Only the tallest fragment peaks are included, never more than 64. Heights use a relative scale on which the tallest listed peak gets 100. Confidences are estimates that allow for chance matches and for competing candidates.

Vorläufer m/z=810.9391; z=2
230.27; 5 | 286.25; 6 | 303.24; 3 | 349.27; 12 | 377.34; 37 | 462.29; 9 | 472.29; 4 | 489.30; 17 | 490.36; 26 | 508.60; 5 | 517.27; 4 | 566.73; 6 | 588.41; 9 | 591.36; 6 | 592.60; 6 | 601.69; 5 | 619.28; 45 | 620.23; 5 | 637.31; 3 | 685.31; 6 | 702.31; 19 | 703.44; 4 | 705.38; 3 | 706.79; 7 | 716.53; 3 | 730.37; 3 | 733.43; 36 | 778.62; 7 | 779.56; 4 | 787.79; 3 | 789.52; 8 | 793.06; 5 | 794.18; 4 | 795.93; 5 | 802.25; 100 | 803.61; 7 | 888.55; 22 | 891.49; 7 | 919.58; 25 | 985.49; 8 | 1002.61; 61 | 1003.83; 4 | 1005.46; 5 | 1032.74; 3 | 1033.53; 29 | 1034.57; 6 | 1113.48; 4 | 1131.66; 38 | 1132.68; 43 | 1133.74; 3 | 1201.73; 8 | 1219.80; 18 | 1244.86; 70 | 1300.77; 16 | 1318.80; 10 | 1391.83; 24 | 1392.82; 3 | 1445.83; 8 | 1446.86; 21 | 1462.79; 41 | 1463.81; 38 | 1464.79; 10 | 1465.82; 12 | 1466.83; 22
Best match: (tmt)-FLENWNVSVQR [very high, 99%]
Modified residues: a TMT 6/10/11-plex tag on the N-terminus
Theoretical neutral mass: 1619.8623 Da
Mass error: +0.8 ppm
Explained intensity: 72%
Bond coverage: 10 of 10
Protein: Membrane bound O-acyl transferase family protein (PAPYR_6529, A0ABQ8UHG5)
Location: 310-320
Neutral mass: 1619.864 Da
Order not fixed by the main ion series: none
Fragment assignments:
303.24 → y2
489.30 → y4
588.41 → y5
702.31 → y6
888.55 → y7
1002.61 → y8
1131.66 → y9
1244.86 → y10
377.34 → b1
490.36 → b2
619.28 → b3
733.43 → b4
919.58 → b5
1033.53 → b6
1132.68 → b7
1219.80 → b8
1318.80 → b9
1446.86 → b10
286.25 → y2-NH3
985.49 → y8-NH3
716.53 → b4-NH3
1201.73 → b8-H2O
1300.77 → b9-H2O
349.27 → a1
462.29 → a2
591.36 → a3
891.49 → a5
802.25 → prec-H2O 2+
620.23 → b3 M+1
703.44 → y6 M+1
1034.57 → b6 M+1
1133.74 → b7 M+1

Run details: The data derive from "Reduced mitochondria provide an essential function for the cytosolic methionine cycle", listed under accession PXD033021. Material from Paratrimastix pyriformis was analysed. Sample details: material: cells; tmt channels: differential centrifugation subcellular fractions (LOPIT). Proteolysis: trypsin. Tandem mass spectra were obtained on Orbitrap Fusion by means of CID fragmentation. Fragment m/z values are accurate only to about 0.5.